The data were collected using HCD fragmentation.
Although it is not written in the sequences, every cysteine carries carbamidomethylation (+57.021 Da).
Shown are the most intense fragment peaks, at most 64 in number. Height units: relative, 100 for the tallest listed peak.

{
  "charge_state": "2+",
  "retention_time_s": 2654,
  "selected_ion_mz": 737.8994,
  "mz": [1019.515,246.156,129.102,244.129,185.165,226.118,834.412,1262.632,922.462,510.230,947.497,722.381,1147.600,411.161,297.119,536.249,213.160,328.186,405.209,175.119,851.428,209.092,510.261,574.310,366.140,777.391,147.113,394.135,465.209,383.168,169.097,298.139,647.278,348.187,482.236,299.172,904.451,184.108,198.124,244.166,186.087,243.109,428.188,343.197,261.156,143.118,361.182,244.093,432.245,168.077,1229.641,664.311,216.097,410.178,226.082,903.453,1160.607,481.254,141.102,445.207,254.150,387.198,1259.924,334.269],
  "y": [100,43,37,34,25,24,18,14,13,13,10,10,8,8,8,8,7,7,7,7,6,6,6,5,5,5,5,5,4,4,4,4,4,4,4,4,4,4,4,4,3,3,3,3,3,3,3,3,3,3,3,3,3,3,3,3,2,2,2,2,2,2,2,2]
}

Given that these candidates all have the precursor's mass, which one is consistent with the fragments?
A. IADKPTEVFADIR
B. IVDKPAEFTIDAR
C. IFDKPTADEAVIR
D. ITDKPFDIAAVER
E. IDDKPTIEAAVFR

B, IVDKPAEFTIDAR. The number of matched b and y ions is 1 for A, 14 for B, 2 for C, 1 for D and 1 for E.

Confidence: almost certain
Marked peaks: int. PA-CO (141.102); int. PA (169.097); y1 (175.119); a2 (185.165); b2 (213.160); int. DK (244.129); y2 (246.156); int. PAE (298.139); b3 (328.186); int. VDK (343.197); y3 (361.182); int. PAEF (445.207); y9++ (510.261); y10++ (574.310); y6 (722.381); y7 (851.428); y8-H2O (904.451); y8 (922.462); y9 (1019.515); y10 (1147.600); b11 (1229.641); y11 (1262.632)